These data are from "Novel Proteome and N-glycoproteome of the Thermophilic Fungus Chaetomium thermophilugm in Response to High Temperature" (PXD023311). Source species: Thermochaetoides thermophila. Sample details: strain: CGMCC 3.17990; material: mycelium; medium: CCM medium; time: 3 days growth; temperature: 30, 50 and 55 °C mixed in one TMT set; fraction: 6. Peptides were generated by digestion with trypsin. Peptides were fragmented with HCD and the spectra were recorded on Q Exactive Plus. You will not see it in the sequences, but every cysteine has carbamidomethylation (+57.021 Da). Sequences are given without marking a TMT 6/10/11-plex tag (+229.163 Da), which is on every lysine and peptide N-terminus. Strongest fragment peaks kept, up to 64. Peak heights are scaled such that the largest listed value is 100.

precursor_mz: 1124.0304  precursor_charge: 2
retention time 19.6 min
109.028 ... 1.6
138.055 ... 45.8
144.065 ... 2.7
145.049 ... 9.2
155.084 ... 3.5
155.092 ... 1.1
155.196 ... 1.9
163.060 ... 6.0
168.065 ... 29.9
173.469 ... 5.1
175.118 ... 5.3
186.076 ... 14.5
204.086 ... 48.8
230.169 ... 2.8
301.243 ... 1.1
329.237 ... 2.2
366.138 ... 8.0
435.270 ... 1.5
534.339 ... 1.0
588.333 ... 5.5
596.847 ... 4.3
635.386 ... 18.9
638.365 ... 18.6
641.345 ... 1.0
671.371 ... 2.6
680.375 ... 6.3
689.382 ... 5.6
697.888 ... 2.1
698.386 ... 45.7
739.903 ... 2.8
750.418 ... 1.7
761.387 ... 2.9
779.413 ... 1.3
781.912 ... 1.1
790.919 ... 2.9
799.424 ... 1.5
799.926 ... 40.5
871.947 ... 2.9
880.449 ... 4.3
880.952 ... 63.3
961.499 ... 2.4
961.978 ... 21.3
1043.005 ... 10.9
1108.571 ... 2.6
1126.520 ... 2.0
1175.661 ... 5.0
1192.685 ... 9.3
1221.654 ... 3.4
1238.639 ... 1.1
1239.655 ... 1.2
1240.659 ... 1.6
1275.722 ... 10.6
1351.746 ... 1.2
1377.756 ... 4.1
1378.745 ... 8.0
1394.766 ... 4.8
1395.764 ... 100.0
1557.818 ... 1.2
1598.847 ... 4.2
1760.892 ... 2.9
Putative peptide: VN[Glycan:HexNAc2Hex4]DTVFLR (probable)
PTMs: an N-glycan of composition HexNAc2Hex4 on N2; Chemical formula: C91[13C]4H156N15[15N]O45; Mass error: -2.3 ppm; Observed mass: 2246.046 Da
Fragment ions:
ion	m/z
HexNAc fragment	138.055
HexNAc fragment	144.065
HexNAc-2H2O	168.065
y1+	175.118
HexNAc-H2O	186.076
HexNAc	204.086
cleaved tag	230.169
a1+	301.243
b1+	329.237
HexHexNAc	366.138
y3+	435.270
y4+	534.339
Y0++	596.847
y5+	635.386
b4-H2O+	641.345
Y1++	698.386
y6+	750.418
Y2++	799.926
Y3++	880.952
Y4++	961.978
Y5++	1043.005
Y0+	1192.685
Y1+	1395.764
Y2+	1598.847
Y3+	1760.892